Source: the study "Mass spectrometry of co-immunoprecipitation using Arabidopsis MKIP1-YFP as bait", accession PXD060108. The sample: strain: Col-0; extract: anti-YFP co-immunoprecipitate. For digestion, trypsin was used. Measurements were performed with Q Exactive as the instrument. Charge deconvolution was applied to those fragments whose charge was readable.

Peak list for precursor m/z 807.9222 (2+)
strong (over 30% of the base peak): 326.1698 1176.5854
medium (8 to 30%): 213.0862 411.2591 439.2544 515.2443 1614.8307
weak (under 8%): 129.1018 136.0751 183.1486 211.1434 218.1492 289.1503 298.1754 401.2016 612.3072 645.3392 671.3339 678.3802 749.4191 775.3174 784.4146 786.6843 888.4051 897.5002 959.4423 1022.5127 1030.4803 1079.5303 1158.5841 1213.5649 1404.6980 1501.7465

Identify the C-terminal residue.
K (lysine).

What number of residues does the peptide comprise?
16 amino acid residues.

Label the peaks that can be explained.
218.1492: y2 | 678.3802: y6 | 749.4191: y7 | 1022.5127: y10 | 1079.5303: y11 | 1176.5854: y12 | 645.3392: y13++ | 1404.6980: y14 | 1501.7465: y15 | 211.1434: b2 | 326.1698: b3 | 439.2544: b4 | 1213.5649: b12 | 129.1018: y1-H2O | 1158.5841: y12-H2O | 183.1486: a2 | 298.1754: a3 | 411.2591: a4 | 1614.8307: precursor | 213.0862: internal PD

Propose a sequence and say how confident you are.
IPDIPGGSEAFELAAK 99%

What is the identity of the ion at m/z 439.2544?
m/z 439.2544 is b4: the first 4 residues (IPDI), charge 1+.

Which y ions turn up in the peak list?
y2, y6, y7, y10, y11, y12, y13, y14 and y15.